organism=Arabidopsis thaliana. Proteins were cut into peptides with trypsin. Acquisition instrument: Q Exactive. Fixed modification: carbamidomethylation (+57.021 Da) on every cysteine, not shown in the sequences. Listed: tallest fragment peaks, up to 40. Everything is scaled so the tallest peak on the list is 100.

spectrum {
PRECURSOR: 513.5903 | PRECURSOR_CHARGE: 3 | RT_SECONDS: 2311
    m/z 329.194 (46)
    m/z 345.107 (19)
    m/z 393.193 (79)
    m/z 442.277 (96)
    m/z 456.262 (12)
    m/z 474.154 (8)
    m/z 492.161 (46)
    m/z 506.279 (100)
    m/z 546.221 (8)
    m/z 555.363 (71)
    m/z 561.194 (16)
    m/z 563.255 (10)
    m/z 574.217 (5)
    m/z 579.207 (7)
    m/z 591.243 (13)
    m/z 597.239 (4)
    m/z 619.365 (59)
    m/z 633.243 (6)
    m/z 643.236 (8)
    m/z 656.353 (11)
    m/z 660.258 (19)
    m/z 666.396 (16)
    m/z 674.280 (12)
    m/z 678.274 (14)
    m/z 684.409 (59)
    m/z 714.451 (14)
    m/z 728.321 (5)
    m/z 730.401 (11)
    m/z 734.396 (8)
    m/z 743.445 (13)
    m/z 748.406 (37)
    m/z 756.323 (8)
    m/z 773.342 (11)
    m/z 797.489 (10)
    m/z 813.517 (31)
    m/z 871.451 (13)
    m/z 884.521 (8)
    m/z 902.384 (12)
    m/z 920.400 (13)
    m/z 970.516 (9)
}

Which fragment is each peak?
329.194 is y3-CH4SO+; 345.107 is internal DND; 393.193 is y3+; 442.277 is y4-CH4SO+; 506.279 is y4+; 555.363 is y5-CH4SO+; 574.217 is b5-NH3+; 591.243 is b5+; 619.365 is y5+; 660.258 is b6-H2O+; 678.274 is b6+; 684.409 is y6-CH4SO+; 730.401 is y6-H2O+; 748.406 is y6+; 773.342 is b7-H2O+; 797.489 is y7-CH4SO+; 884.521 is y8-CH4SO+; 902.384 is b8-H2O+; 920.400 is b8+

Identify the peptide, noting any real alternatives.
FDNDVSLEIIAM(ox)R
Estimated probability: 99%